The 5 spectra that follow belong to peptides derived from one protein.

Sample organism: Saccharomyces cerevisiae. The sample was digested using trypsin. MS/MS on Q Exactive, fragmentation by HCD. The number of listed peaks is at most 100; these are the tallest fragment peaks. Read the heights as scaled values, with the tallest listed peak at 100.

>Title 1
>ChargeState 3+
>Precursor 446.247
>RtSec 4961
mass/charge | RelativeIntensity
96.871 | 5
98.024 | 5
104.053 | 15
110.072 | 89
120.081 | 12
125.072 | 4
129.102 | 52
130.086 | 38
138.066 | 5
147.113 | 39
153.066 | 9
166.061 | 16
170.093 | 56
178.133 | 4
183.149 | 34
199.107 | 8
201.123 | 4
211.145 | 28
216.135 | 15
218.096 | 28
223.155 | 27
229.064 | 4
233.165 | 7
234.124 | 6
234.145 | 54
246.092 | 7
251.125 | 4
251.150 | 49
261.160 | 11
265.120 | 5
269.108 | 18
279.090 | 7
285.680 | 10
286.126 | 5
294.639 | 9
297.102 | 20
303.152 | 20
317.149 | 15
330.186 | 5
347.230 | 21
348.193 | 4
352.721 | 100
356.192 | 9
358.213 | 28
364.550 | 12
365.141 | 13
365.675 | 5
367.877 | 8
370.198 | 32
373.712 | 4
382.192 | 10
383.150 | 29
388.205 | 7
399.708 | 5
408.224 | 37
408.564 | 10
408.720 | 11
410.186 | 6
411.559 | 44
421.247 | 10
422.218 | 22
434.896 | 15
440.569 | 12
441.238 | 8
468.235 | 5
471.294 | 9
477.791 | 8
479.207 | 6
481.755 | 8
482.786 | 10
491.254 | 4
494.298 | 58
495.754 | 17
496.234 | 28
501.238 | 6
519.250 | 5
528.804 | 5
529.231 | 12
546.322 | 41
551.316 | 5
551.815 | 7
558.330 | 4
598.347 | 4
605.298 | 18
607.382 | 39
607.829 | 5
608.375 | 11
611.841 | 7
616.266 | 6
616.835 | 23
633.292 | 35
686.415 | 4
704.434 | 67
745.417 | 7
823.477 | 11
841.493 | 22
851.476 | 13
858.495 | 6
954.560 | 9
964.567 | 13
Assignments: 352.721 (y6++); 110.072 (Imm-H); 704.434 (y6+); 494.298 (y4+); 234.145 (y2+); 129.102 (y1-H2O+); 251.150 (internal HL); 546.322 (y9++); 607.382 (y5+); 147.113 (y1+); 130.086 (y1-NH3+); 633.292 (b5+); 183.149 (internal PL-CO); 383.150 (b3+); 218.096 (a2+); 358.213 (internal PLF); 211.145 (internal PL); 496.234 (b4+); 223.155 (internal HL-CO); 841.493 (y7+); 422.218 (b7++); 347.230 (y3+); 269.108 (internal MH); 605.298 (a5+); 495.754 (b8++); 104.053 (Imm-M); 317.149 (b5++); 216.135 (y2-H2O+); 365.141 (b3-H2O+); 364.550 (y9+++); 120.081 (Imm-F); 440.569 (p-NH3+++); 823.477 (y7-H2O+); 261.160 (internal LF); 382.192 (internal MHL); 421.247 (y7++); 471.294 (internal PLFL); 477.791 (y8++); 246.092 (b2+); 233.165 (internal LF-CO); 611.841 (y10++); 479.207 (b4-NH3+); 616.266 (b5-NH3+); 365.675 (b6++); 519.250 (internal MHLH); 229.064 (b2-NH3+); 201.123 (internal LS); 348.193 (internal FLS); 558.330 (internal PLFLS)
Sequence: NMHLHPLFLSK 0.99

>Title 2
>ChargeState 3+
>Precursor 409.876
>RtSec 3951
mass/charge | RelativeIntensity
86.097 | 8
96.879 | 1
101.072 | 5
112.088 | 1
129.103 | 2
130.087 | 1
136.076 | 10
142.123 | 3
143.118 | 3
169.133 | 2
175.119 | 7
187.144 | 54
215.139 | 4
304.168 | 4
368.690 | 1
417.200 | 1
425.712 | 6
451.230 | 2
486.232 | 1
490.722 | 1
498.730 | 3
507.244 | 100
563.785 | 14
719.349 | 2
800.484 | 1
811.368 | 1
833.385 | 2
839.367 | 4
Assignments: 507.244 (y7++); 187.144 (a2+); 563.785 (y8++); 136.076 (Imm-Y); 86.097 (Imm-L/I); 175.119 (y1+); 425.712 (y6++); 215.139 (b2+); 304.168 (y4++); 498.730 (y7-NH3++); 833.385 (y6-NH3+); 451.230 (y3+); 719.349 (y5-NH3+); 417.200 (y6-NH3++); 368.690 (y5++); 112.088 (Imm-R-NH3)
Sequence: TIYNERFER 0.99

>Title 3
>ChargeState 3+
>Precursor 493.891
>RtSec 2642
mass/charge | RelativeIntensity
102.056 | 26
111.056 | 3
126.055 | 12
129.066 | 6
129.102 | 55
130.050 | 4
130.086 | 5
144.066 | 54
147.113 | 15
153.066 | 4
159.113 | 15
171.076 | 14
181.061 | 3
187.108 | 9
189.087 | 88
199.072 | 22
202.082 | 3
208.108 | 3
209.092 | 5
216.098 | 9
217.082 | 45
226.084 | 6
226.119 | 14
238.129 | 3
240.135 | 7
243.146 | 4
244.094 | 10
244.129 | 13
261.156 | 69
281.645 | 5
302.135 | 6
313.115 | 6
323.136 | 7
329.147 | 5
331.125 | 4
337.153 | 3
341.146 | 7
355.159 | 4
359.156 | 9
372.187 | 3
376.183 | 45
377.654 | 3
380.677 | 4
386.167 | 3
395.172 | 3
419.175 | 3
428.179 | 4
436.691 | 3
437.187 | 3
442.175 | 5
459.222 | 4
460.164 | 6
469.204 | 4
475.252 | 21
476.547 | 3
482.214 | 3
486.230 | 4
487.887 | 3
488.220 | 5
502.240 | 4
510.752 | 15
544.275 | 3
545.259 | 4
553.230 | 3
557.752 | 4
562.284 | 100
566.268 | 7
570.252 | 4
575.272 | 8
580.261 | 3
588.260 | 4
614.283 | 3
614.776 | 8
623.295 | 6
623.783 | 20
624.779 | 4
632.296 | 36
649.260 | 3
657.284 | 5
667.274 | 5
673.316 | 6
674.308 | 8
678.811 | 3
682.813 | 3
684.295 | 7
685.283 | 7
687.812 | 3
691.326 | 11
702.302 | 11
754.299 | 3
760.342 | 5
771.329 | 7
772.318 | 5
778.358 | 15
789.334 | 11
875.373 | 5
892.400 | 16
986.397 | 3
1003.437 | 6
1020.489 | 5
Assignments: 562.284 (y5+); 189.087 (a2+); 261.156 (y2+); 129.102 (y1-H2O+); 376.183 (y3+); 217.082 (b2+); 632.296 (y11++); 102.056 (Imm-E); 199.072 (b2-H2O+); 475.252 (y4+); 623.783 (y11-NH3++); 892.400 (y8+); 510.752 (y9++); 778.358 (y7+); 159.113 (internal SV-CO); 147.113 (y1+); 244.129 (y2-NH3+); 691.326 (y6+); 789.334 (b7+); 702.302 (b6+); 244.094 (internal NE); 359.156 (y3-NH3+); 216.098 (internal TN); 187.108 (internal SV); 575.272 (y10++); 674.308 (a6+); 685.283 (b6-NH3+); 771.329 (b7-H2O+); 684.295 (b6-H2O+); 566.268 (y10-H2O++); 623.295 (y11-H2O++); 302.135 (internal SVD); 460.164 (b4+); 673.316 (y6-H2O+); 226.084 (internal NE-H2O); 313.115 (b3-H2O+); 760.342 (y7-H2O+); 772.318 (b7-NH3+); 281.645 (y5++); 488.220 (p-NH3+++); 875.373 (y8-NH3+); 1020.489 (y9+); 667.274 (b12++); 130.086 (y1-NH3+); 329.147 (internal VDN); 486.230 (internal NEKN); 545.259 (y5-NH3+); 380.677 (y7-H2O++); 243.146 (y2-H2O+); 331.125 (b3+); 502.240 (y9-NH3++); 570.252 (b5-H2O+); 588.260 (b5+); 459.222 (internal EKNS); 487.887 (p-H2O+++); 202.082 (internal NS); 386.167 (b7-H2O++); 238.129 (y4++); 544.275 (y5-H2O+); 682.813 (y12++); 372.187 (internal NEK); 395.172 (b7++)
Sequence: DTNEKNSESVDNK 0.99

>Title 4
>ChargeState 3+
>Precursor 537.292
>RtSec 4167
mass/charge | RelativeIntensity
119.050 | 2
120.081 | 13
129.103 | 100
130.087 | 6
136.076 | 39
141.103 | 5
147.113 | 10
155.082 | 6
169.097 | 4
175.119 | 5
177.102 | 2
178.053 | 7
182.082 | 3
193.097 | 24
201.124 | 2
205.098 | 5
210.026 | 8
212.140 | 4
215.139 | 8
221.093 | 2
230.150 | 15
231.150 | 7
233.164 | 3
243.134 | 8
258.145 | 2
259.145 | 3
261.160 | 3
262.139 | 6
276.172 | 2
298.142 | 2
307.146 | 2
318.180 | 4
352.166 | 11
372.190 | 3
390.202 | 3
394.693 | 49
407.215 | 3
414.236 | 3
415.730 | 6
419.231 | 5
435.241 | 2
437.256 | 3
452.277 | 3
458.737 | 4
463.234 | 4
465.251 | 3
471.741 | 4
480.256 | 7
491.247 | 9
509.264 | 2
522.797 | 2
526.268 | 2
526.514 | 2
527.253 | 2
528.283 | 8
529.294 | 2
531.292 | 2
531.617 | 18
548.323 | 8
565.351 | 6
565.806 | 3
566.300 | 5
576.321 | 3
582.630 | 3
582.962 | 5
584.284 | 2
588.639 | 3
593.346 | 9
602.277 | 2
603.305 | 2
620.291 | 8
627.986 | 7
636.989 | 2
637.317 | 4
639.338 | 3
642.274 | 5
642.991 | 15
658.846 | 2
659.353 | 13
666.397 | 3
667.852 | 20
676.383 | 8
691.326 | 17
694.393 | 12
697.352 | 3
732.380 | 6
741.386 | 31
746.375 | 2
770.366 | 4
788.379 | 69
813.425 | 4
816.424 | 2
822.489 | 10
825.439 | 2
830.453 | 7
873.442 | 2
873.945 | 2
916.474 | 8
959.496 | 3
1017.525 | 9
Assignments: 129.103 (y1-H2O+); 788.379 (y7+); 394.693 (y7++); 741.386 (y13++); 667.852 (y12++); 531.617 (p-NH3+++); 691.326 (y6+); 230.150 (internal TK); 120.081 (Imm-F); 694.393 (b6+); 352.166 (internal FGF); 822.489 (b7+); 147.113 (y1+); 593.346 (b5+); 1017.525 (y9+); 491.247 (y4+); 215.139 (internal IT); 676.383 (b6-H2O+); 620.291 (y5+); 916.474 (y8+); 480.256 (b4+); 732.380 (b13++); 262.139 (y2+); 130.087 (y1-NH3+); 565.351 (a5+); 642.274 (internal PAETQD); 419.231 (internal GFIT); 141.103 (internal PA-CO); 205.098 (internal FG); 770.366 (y7-H2O+); 458.737 (y8++); 318.180 (internal GFI); 212.140 (internal TK-H2O); 169.097 (internal PA); 463.234 (b4-NH3+); 666.397 (a6+); 233.164 (internal FI-CO); 465.251 (internal FGFI); 261.160 (internal FI); 259.145 (b2-NH3+); 565.806 (y10++); 639.338 (y11++); 390.202 (y3+); 576.321 (b5-NH3+); 372.190 (y3-H2O+); 276.172 (b2+); 602.277 (y5-H2O+); 298.142 (internal PAE); 177.102 (internal FG-CO); 531.292 (p-H2O+++); 509.264 (y9++); 658.846 (y12-H2O++)
Sequence: KFGFITKPAETQDK 0.99

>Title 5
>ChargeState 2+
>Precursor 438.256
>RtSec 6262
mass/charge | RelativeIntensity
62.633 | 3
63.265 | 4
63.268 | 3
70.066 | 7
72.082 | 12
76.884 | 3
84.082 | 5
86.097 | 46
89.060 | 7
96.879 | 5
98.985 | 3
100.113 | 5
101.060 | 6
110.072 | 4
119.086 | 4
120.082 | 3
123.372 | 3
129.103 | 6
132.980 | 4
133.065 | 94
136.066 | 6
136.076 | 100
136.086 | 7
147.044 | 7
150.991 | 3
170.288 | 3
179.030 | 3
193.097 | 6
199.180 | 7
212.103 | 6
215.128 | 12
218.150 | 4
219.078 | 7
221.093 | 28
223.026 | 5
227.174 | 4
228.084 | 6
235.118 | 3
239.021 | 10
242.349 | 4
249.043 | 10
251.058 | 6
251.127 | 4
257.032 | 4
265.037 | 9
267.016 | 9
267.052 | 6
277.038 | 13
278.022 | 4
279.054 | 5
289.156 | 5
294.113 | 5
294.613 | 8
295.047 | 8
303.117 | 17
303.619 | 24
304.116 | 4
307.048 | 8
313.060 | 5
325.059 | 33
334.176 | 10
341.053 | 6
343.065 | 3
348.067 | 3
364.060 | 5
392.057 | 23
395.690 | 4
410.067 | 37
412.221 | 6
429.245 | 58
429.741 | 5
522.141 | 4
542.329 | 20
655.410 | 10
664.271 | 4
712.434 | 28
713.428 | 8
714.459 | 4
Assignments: 136.076 (Imm-Y); 429.245 (y4+); 86.097 (Imm-L/I); 221.093 (b2+); 712.434 (y7+); 542.329 (y5+); 215.128 (y4++); 334.176 (b3+); 655.410 (y6+); 70.066 (Imm-P); 412.221 (y4-NH3+); 129.103 (y1-H2O+); 193.097 (a2+); 84.082 (Imm-K-NH3); 429.741 (p-NH3++); 218.150 (y2+)
Sequence: YGLLPNAK 0.90

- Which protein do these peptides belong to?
  5'-3' exoribonuclease 1 (XRN1, P22147).